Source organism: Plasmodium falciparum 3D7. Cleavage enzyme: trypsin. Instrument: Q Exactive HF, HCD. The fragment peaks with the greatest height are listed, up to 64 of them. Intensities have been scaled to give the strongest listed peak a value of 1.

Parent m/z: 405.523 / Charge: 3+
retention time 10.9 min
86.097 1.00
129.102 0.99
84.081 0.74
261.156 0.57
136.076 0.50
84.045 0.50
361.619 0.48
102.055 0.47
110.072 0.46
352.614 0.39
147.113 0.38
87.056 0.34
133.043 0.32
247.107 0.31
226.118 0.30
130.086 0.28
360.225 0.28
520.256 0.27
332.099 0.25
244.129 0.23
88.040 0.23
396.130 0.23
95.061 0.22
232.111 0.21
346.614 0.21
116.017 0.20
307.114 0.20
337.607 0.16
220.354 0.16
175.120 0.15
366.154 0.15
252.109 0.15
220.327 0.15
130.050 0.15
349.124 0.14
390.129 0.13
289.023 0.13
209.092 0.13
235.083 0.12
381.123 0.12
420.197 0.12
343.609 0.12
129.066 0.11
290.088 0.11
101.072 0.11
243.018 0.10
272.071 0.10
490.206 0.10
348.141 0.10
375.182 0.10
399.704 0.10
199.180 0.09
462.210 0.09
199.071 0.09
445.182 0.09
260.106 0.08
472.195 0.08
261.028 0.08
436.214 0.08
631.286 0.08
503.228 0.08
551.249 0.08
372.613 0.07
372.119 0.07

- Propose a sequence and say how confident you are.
  - NNHLSEC[Carbamidomethyl]VNK (good)
- NHNLSEC[Carbamidomethyl]VNK (speculative)
The peaks leave doubt about the order of one residue pair.

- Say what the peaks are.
  147.113,y1
261.156,y2
360.225,y3
520.256,y4
366.154,b3
129.102,y1-18
130.086,y1-17
244.129,y2-17
503.228,y4-17
631.286,y5-18
348.141,b3-18
349.124,b3-17
462.210,b4-17
87.056,a1
84.045,immonium E-18
84.081,immonium K-17
86.097,immonium L/I
102.055,immonium E
110.072,immonium H
133.043,immonium C(cam)

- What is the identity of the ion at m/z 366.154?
  That's b3 at m/z 366.154, in other words the first 3 residues (NNH), charge 1+.